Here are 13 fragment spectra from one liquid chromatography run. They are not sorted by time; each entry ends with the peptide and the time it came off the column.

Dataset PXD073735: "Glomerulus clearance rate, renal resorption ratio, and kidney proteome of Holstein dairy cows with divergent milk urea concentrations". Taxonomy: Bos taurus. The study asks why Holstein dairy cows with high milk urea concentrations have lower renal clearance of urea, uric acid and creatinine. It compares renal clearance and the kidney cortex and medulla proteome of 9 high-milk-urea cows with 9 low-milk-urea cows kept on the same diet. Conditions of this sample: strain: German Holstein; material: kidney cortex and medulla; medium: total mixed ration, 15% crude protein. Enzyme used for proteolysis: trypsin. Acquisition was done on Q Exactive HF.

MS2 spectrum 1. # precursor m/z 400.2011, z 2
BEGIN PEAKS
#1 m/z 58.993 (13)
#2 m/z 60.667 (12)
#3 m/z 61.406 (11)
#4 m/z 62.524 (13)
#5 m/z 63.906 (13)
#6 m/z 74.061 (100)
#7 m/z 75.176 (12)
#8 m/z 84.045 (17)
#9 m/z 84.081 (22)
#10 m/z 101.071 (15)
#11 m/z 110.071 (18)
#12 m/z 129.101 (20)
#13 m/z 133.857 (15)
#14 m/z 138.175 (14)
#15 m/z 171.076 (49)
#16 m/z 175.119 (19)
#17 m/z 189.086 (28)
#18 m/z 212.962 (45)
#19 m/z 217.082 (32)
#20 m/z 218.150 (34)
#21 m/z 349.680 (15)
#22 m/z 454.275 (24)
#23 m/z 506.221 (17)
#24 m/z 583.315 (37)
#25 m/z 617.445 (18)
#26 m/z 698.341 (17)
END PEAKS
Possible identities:
- TDEVHAK - 90%
Matched peaks:
* 74.061 = a_1
* 583.315 = y_5
* 218.150 = y_2
* 217.082 = b_2
* 189.086 = a_2
* 454.275 = y_4
* 84.081 = immonium K-NH3
* 129.101 = y_1-H2O
* 110.071 = immonium H
* 84.045 = immonium E-H2O
* 698.341 = y_6
* 349.680 = y_6^2+
RT (min): 6.1

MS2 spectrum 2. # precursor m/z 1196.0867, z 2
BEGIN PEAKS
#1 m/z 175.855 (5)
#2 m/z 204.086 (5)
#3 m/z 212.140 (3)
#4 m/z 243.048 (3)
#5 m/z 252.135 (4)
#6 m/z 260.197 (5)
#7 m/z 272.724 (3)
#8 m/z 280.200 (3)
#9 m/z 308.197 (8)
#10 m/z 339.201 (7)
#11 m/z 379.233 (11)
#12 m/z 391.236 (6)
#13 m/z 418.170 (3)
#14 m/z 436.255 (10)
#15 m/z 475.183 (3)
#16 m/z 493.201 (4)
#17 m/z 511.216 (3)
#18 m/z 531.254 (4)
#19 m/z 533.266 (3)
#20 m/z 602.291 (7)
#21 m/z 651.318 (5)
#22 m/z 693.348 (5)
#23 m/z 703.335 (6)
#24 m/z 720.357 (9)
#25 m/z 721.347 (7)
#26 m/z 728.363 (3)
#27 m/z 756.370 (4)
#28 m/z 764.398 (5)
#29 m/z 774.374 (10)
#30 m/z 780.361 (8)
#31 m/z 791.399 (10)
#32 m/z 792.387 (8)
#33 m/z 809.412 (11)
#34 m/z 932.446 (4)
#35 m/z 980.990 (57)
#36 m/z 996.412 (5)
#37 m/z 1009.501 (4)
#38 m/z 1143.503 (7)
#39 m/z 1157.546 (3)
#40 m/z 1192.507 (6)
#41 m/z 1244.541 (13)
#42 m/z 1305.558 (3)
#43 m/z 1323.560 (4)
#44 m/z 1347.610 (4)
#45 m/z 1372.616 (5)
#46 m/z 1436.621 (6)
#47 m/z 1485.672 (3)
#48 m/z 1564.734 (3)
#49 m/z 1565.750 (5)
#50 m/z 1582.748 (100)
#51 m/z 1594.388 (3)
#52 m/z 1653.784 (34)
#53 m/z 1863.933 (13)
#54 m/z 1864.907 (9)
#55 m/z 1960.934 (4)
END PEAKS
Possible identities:
- ATSNGPPLAPLQTFTDEEMMIK - 99%
Matched peaks:
* 1582.748 = y_13
* 980.990 = y_17^2+
* 1653.784 = y_14
* 1863.933 = y_16
* 1244.541 = y_10
* 379.233 = internal PPLA
* 809.412 = b_9
* 791.399 = b_9-H2O
* 780.361 = y_6
* 792.387 = b_9-NH3
* 308.197 = internal PPL
* 721.347 = b_8-NH3
* 339.201 = internal PLQ
* 1143.503 = y_9
* 391.236 = y_3
* 1372.616 = y_11
* 651.318 = y_5
* 260.197 = y_2
* 1565.750 = y_13-H2O iso1
* 1009.501 = y_18^2+
* 252.135 = internal GPP
* 511.216 = b_6-NH3
* 1564.734 = y_13-H2O
RT (min): 84.0

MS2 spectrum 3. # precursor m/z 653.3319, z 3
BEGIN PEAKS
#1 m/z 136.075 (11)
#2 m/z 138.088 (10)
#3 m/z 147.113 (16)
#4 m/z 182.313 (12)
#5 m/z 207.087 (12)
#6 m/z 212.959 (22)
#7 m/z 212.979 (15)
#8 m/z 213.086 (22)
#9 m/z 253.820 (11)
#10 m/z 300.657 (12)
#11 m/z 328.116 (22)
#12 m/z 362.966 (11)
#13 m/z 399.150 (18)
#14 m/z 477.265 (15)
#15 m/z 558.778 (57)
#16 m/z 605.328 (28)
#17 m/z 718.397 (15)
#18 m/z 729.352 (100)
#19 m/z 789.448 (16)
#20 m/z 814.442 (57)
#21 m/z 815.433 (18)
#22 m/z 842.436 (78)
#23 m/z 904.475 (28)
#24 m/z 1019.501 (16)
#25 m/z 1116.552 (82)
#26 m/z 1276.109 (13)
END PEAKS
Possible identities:
- VREESQLPDDAIQTTQK - 99%
Matched peaks:
* 729.352 = b_6
* 1116.552 = y_10
* 842.436 = b_7
* 814.442 = a_7
* 558.778 = y_10^2+
* 904.475 = y_8
* 605.328 = y_5
* 213.086 = internal PD
* 328.116 = internal PDD
* 399.150 = internal PDDA
* 147.113 = y_1
* 789.448 = y_7
* 1019.501 = y_9
* 477.265 = y_4
* 718.397 = y_6
* 138.088 = y_2^2+
RT (min): 40.2

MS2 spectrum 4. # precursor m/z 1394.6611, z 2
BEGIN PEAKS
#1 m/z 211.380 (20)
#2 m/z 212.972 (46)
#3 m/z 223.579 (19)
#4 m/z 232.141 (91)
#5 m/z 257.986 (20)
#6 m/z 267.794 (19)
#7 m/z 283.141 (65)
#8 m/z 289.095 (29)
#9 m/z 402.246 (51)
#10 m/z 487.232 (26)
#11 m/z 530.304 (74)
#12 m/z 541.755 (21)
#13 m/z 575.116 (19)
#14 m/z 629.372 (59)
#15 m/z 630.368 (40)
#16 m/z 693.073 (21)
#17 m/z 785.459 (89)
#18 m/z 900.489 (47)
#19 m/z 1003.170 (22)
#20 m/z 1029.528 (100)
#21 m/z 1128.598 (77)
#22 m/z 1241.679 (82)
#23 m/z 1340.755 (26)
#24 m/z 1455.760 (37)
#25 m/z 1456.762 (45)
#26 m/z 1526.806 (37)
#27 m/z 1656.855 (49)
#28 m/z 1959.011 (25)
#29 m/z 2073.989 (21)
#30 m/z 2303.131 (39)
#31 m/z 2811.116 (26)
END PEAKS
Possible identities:
- GGC(+71.04)VVNDDSSQEADVLVEDGVVQAVGR - 99%
Matched peaks:
* 1029.528 = y_10
* 232.141 = y_2
* 785.459 = y_8
* 1241.679 = y_12
* 1128.598 = y_11
* 530.304 = y_5
* 629.372 = y_6
* 402.246 = y_4
* 900.489 = y_9
* 1456.762 = y_14 iso1
* 1455.760 = y_14
* 1526.806 = y_15
* 289.095 = b_3
* 487.232 = b_5
* 1340.755 = y_13
RT (min): 75.8

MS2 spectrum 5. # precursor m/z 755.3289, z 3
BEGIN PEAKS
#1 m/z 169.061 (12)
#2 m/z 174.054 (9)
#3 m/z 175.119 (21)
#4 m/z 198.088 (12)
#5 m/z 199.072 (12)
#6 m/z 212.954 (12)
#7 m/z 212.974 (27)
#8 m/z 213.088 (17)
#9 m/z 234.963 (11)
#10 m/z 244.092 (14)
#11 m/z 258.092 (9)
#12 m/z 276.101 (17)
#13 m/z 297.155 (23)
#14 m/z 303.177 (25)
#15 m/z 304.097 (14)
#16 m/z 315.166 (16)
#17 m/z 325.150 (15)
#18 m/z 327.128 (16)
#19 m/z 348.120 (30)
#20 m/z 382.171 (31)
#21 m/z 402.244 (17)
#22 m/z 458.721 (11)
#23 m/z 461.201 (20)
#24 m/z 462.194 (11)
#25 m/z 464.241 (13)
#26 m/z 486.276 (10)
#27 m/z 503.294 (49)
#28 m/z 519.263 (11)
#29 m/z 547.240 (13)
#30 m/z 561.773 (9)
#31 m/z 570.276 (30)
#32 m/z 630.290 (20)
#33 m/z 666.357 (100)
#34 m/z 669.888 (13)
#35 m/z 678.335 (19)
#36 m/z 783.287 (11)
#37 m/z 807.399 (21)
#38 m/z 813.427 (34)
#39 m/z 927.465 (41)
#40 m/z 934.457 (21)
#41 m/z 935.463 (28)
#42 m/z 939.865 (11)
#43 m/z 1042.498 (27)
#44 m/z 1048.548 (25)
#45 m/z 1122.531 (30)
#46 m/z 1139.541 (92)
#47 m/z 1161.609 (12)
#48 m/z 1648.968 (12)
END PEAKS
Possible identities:
- EGGVGFTC(+71.04)EC(+71.04)PDNFYTVQR - 99%
Matched peaks:
* 666.357 = y_5
* 1139.541 = y_9
* 503.294 = y_4
* 927.465 = y_7
* 813.427 = y_6
* 382.171 = b_5-H2O
* 1122.531 = y_9-NH3
* 570.276 = y_9^2+
* 1042.498 = y_8
* 303.177 = y_2
* 175.119 = y_1
* 630.290 = b_7-H2O
* 276.101 = internal TC(+71.04)
* 213.088 = internal PD
* 402.244 = y_3
* 327.128 = internal PDN
* 325.150 = b_4-H2O
* 244.092 = b_3
* 304.097 = internal C(+71.04)E
* 464.241 = y_7^2+
* 169.061 = b_2-H2O
* 258.092 = internal TC(+71.04)-H2O
RT (min): 65.4

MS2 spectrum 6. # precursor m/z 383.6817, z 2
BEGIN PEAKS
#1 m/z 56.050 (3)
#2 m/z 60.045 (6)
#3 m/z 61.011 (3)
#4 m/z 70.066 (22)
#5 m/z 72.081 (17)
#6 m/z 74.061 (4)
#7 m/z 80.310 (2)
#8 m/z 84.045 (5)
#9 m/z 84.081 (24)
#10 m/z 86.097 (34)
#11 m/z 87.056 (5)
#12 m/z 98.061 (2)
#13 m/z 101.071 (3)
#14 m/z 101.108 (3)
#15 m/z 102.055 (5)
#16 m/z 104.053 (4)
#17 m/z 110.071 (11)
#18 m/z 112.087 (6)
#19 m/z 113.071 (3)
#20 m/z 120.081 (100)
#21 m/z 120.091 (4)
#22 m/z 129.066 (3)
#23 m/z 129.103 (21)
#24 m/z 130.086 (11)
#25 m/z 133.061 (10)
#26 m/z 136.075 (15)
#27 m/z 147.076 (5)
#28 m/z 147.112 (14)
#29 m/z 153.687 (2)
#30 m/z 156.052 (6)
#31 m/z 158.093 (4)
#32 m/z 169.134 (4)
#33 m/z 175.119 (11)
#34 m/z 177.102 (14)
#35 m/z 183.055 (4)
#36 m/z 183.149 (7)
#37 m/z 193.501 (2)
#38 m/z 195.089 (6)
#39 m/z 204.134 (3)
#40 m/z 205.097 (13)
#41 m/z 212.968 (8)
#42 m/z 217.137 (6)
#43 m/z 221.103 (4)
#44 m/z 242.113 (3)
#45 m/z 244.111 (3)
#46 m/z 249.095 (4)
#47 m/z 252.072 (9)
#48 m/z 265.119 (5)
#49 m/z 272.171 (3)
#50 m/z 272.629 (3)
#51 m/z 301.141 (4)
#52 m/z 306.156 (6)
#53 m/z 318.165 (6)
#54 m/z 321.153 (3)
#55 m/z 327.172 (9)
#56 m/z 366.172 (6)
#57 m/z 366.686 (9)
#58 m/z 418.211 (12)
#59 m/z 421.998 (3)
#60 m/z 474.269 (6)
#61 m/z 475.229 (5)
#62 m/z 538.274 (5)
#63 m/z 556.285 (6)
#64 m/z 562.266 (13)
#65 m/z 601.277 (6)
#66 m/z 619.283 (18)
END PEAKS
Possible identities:
- FGSGPC(+71.04)K - 99%
Matched peaks:
* 120.081 = immonium F
* 84.081 = immonium K-NH3
* 70.066 = immonium P
* 129.103 = y_1-H2O
* 619.283 = y_6
* 147.112 = y_1
* 177.102 = a_2
* 205.097 = b_2
* 562.266 = y_5
* 418.211 = y_3
* 130.086 = y_1-NH3
* 601.277 = y_6-H2O
* 60.045 = immonium S
* 475.229 = y_4
* 301.141 = y_6-H2O^2+
* 242.113 = internal SGP
* 272.629 = y_5-H2O^2+
* 321.153 = y_2
* 101.108 = immonium K
RT (min): 15.8

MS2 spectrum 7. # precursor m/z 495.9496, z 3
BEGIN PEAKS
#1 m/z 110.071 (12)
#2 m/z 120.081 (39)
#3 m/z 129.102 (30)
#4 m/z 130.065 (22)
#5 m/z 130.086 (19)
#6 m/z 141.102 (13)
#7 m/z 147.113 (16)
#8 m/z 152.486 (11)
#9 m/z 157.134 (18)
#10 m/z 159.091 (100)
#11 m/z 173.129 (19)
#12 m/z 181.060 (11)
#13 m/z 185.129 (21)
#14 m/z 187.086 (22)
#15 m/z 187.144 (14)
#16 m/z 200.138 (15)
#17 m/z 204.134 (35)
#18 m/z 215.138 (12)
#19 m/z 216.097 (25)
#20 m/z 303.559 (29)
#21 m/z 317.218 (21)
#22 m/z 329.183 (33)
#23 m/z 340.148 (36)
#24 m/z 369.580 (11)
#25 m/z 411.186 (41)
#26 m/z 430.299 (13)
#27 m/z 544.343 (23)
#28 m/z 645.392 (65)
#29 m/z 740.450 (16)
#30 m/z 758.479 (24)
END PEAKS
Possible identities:
- EDLALWLTNLLGK - 99%
Matched peaks:
* 159.091 = immonium W
* 645.392 = y_6
* 411.186 = b_4-H2O
* 340.148 = b_3-H2O
* 204.134 = y_2
* 329.183 = internal LTN
* 129.102 = y_1-H2O
* 216.097 = internal TN
* 758.479 = y_7
* 544.343 = y_5
* 317.218 = y_3
* 185.129 = internal LA
* 130.086 = y_1-NH3
* 157.134 = internal LA-CO
* 147.113 = y_1
* 187.144 = internal LT-CO
* 430.299 = y_4
* 215.138 = internal LT
RT (min): 89.9

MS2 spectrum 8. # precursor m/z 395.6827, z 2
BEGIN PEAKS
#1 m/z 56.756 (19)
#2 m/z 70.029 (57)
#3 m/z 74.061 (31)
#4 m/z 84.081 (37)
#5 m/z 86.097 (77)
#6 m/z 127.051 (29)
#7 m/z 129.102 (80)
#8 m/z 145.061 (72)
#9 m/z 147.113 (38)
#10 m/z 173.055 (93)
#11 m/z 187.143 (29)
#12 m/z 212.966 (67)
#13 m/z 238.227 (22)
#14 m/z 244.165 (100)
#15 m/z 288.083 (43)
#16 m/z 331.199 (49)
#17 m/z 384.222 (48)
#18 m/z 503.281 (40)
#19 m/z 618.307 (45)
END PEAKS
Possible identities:
- GDDLDQK - 90%
Matched peaks:
* 173.055 = b_2
* 129.102 = y_1-H2O
* 86.097 = immonium L/I
* 145.061 = a_2
* 618.307 = y_5
* 288.083 = b_3
* 503.281 = y_4
* 147.113 = y_1
* 84.081 = immonium K-NH3
RT (min): 6.0

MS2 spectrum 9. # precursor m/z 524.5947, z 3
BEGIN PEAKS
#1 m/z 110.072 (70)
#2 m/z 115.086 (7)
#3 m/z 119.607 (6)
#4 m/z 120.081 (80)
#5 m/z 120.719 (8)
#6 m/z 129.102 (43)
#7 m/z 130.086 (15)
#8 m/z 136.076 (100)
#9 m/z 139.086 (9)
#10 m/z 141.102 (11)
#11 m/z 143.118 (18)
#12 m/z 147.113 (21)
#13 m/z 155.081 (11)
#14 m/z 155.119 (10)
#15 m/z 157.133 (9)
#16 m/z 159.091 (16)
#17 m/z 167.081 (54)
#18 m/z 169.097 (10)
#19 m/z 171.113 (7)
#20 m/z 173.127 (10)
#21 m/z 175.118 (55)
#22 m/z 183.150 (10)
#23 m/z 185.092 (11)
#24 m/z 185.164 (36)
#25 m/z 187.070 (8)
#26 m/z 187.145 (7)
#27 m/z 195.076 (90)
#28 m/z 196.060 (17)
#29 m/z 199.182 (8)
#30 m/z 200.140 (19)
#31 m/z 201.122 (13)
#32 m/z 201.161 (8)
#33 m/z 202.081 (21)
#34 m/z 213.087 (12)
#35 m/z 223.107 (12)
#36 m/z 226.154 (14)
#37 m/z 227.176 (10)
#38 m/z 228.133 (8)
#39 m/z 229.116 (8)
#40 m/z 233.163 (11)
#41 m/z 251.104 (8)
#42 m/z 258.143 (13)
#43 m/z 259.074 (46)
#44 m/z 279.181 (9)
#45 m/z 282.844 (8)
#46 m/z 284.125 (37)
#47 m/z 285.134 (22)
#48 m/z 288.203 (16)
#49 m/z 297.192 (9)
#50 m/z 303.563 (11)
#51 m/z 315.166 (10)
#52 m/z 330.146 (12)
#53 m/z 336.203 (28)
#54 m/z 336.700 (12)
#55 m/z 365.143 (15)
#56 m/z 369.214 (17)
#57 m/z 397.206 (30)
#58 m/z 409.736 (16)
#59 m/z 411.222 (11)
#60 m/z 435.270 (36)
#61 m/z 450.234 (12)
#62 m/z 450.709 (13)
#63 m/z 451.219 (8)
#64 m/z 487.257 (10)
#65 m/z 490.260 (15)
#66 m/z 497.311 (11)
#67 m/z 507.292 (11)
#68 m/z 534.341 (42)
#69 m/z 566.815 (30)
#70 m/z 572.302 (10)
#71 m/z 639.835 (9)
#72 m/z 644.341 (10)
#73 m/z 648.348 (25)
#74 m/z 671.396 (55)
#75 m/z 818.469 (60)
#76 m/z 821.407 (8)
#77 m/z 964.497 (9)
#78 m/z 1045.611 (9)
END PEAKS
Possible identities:
- EM(+15.99)YSNIFHVFIR - 99%
Matched peaks:
* 136.076 = immonium Y
* 120.081 = immonium F
* 110.072 = immonium H
* 818.469 = y_6
* 671.396 = y_5
* 175.118 = y_1
* 259.074 = b_2-H2O
* 534.341 = y_4
* 435.270 = y_3
* 566.815 = y_9^2+
* 336.203 = y_5^2+
* 648.348 = y_10^2+
* 285.134 = internal FH
* 202.081 = internal SN
* 200.140 = internal NI-CO
* 288.203 = y_2
* 409.736 = y_6^2+
* 365.143 = internal YSN
* 223.107 = internal YS-CO
* 213.087 = b_2-CH4SO
* 315.166 = internal SNI
* 639.835 = y_10-NH3^2+
* 251.104 = internal YS
* 228.133 = internal NI
RT (min): 86.8

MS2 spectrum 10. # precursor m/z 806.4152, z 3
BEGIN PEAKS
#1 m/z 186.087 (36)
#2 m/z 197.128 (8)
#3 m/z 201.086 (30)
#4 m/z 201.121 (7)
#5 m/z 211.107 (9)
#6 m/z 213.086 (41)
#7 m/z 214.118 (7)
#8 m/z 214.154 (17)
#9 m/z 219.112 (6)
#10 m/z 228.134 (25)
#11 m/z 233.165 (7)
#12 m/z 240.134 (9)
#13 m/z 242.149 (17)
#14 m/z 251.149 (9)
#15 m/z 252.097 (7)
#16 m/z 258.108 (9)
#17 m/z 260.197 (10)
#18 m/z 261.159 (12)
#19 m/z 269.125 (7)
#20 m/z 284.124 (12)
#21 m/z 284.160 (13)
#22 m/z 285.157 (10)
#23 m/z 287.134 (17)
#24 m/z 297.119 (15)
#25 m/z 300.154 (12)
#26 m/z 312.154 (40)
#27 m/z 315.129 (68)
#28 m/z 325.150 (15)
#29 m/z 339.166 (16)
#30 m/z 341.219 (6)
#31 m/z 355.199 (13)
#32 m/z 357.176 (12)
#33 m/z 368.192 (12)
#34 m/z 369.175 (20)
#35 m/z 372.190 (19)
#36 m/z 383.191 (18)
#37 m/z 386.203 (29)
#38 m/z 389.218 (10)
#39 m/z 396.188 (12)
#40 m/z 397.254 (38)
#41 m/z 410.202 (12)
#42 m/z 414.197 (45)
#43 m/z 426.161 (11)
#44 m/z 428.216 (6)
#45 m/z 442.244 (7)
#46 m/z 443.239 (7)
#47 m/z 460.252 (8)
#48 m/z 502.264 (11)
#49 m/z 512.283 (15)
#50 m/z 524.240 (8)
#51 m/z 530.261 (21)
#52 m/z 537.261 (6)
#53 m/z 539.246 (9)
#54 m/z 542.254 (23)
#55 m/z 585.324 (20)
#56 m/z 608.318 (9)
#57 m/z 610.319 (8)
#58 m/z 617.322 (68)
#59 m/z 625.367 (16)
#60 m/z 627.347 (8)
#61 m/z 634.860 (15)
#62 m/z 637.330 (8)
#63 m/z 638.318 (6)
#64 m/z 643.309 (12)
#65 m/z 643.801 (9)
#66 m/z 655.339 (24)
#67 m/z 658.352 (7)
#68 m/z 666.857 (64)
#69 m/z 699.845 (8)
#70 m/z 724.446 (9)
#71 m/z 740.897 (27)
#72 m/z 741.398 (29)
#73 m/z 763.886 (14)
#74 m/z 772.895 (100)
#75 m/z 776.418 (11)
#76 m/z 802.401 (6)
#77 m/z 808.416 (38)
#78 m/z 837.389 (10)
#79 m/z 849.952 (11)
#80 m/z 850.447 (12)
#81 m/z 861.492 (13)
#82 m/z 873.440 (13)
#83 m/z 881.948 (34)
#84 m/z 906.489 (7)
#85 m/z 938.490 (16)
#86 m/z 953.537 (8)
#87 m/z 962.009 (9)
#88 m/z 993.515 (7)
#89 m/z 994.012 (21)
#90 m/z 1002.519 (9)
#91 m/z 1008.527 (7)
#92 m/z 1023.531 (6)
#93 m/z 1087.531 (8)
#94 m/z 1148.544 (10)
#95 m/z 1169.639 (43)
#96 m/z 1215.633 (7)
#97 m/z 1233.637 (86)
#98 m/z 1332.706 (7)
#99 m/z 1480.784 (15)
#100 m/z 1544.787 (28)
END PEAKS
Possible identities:
- GGAEVQIFAPDVPQM(+15.99)HVIDHIK - 99%
Matched peaks:
* 772.895 = y_13^2+
* 1233.637 = y_10
* 315.129 = b_4
* 617.322 = y_10^2+
* 666.857 = y_11^2+
* 414.197 = b_5
* 1169.639 = y_10-CH4SO
* 213.086 = internal PD
* 312.154 = internal PDV
* 808.416 = y_14^2+
* 397.254 = y_3
* 186.087 = b_3
* 881.948 = y_15^2+
* 201.086 = internal AE
* 386.203 = a_5
* 741.398 = y_13-CH4SO^2+ iso1
* 1544.787 = y_13
* 740.897 = y_13-CH4SO^2+
* 228.134 = internal VQ
* 655.339 = b_7
* 542.254 = b_6
* 994.012 = y_17-NH3^2+
* 585.324 = y_10-CH4SO^2+
* 383.191 = internal APDV
* 242.149 = internal QI
* 287.134 = a_4
* 214.154 = internal QI-CO
* 938.490 = y_16^2+
* 339.166 = internal EVQ-H2O
* 625.367 = y_5
* 1480.784 = y_13-CH4SO
* 634.860 = y_11-CH4SO^2+
* 297.119 = b_4-H2O
* 512.283 = y_4
* 763.886 = y_13-H2O^2+
* 873.440 = b_9
* 861.492 = y_7
* 284.124 = internal APD
* 396.188 = b_5-H2O
* 850.447 = y_15-CH4SO^2+ iso1
* 300.154 = internal AEV
* 261.159 = internal IF
* 357.176 = internal EVQ
* 849.952 = y_15-CH4SO^2+
* 776.418 = y_14-CH4SO^2+
* 389.218 = internal QIF
* 260.197 = y_2
* 608.318 = y_10-H2O^2+
* 251.149 = internal HI
* 258.108 = internal GAE
* 1002.519 = y_17^2+
* 637.330 = b_7-H2O
* 524.240 = b_6-H2O
* 627.347 = a_7
* 460.252 = internal QIFA
* 197.128 = internal VP
* 1332.706 = y_11
* 993.515 = y_17-H2O^2+
* 233.165 = internal IF-CO
* 1008.527 = y_8
* 906.489 = y_16-CH4SO^2+
* 1215.633 = y_10-H2O
* 802.401 = b_8
* 219.112 = internal FA
* 638.318 = b_7-NH3
* 537.261 = internal PDVPQ
* 341.219 = internal VQI
RT (min): 85.9

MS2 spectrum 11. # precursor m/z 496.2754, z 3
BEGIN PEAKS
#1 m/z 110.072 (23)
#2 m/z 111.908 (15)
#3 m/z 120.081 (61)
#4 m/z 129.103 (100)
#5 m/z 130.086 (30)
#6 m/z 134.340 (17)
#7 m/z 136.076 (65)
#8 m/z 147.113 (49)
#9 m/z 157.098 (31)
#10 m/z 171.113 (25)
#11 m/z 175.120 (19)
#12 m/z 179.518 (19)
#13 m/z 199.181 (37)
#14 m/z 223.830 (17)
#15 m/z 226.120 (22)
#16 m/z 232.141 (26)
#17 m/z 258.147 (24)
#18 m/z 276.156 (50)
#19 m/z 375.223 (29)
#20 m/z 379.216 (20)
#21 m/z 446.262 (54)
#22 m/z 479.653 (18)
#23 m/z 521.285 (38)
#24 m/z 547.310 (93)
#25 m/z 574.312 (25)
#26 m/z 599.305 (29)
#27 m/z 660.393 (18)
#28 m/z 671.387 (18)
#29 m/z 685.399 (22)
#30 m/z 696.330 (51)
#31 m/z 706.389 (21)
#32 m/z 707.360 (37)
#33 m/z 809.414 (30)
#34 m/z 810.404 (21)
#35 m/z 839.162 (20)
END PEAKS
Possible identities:
- ENLNKDLLTAVEK - 99%
Matched peaks:
* 129.103 = y_1-H2O
* 547.310 = y_5
* 446.262 = y_4
* 696.330 = b_6-H2O
* 276.156 = y_2
* 147.113 = y_1
* 521.285 = b_9^2+
* 130.086 = y_1-NH3
* 809.414 = b_7-H2O
* 375.223 = y_3
* 171.113 = internal AV
* 258.147 = y_2-H2O
* 810.404 = b_7-NH3
* 660.393 = y_6
RT (min): 64.0

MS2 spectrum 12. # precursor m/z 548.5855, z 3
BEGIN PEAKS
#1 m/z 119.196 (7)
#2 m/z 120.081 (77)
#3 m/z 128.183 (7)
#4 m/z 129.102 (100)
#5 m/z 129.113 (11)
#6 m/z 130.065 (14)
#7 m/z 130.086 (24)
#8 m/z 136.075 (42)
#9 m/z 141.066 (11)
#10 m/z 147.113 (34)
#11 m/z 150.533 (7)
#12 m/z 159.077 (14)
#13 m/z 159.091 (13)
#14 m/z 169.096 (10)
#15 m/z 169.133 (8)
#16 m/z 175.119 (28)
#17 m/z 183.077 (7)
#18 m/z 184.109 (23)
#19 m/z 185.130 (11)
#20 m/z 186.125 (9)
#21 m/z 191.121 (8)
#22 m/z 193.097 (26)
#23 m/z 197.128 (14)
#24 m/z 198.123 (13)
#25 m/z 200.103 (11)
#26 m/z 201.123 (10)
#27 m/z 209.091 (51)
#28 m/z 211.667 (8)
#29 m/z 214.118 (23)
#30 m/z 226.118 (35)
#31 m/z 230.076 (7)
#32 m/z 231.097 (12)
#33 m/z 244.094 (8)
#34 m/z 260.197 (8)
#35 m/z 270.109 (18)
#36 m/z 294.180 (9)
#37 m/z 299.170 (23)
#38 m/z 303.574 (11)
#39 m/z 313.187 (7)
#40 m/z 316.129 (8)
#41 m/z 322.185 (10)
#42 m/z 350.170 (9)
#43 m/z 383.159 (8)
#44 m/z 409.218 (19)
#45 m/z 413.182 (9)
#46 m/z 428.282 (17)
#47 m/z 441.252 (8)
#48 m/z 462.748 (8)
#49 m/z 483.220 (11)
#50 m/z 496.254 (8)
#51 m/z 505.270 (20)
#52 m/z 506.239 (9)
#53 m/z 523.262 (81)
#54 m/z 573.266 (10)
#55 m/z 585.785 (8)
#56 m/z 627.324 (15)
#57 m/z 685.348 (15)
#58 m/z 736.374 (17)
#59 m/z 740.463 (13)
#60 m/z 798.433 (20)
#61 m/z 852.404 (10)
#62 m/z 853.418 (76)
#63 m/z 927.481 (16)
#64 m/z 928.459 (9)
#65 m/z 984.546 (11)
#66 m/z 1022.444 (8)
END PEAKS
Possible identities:
- GTEWVGYDNVNSFR - 99%
Matched peaks:
* 523.262 = y_4
* 120.081 = immonium F
* 136.075 = immonium Y
* 175.119 = y_1
* 409.218 = y_3
* 270.109 = b_3-H2O
* 736.374 = y_6
* 159.077 = b_2
* 159.091 = immonium W
* 141.066 = b_2-H2O
* 129.113 = immonium R
* 573.266 = b_5
* 322.185 = y_2
* 506.239 = y_4-NH3
* 585.785 = y_10^2+
RT (min): 63.0

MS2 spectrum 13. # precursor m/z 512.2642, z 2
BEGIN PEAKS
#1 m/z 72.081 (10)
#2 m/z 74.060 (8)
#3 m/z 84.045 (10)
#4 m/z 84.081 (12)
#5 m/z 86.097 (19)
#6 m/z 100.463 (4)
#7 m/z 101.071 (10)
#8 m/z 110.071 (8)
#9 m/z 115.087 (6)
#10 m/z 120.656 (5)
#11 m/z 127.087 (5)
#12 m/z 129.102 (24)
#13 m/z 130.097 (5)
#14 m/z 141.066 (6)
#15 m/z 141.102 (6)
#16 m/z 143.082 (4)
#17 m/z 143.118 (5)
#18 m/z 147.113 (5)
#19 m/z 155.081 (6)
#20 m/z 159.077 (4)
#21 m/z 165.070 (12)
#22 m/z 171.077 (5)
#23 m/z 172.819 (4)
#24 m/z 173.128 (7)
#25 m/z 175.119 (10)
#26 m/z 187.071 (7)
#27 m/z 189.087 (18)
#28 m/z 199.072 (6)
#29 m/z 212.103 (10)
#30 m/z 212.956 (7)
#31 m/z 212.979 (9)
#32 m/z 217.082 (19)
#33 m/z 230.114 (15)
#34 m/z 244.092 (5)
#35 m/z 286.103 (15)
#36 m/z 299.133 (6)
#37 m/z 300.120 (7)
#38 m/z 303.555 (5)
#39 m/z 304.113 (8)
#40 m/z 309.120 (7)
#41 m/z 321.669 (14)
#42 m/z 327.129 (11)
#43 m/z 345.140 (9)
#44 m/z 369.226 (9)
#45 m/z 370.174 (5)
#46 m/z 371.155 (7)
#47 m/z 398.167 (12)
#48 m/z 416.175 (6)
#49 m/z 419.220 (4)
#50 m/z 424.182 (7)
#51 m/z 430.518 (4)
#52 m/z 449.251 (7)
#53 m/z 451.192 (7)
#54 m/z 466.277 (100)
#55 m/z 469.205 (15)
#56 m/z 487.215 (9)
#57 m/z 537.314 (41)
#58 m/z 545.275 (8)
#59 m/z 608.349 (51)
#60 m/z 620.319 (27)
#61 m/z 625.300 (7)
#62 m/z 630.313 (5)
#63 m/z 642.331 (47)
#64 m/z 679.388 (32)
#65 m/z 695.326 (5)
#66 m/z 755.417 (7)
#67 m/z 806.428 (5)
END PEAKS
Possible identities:
- ADGTAAAPPPR - 99%
Matched peaks:
* 466.277 = y_4
* 608.349 = y_6
* 537.314 = y_5
* 679.388 = y_7
* 469.205 = b_6-H2O
* 230.114 = internal GTA
* 398.167 = b_5-H2O
* 327.129 = b_4-H2O
* 175.119 = y_1
* 212.103 = internal GTA-H2O
* 345.140 = b_4
* 369.226 = y_3
* 487.215 = b_6
* 74.060 = immonium T
* 187.071 = b_2
* 449.251 = y_4-NH3
* 115.087 = internal AA-CO
* 416.175 = b_5
* 244.092 = b_3
* 159.077 = a_2
* 143.082 = internal AA
RT (min): 15.8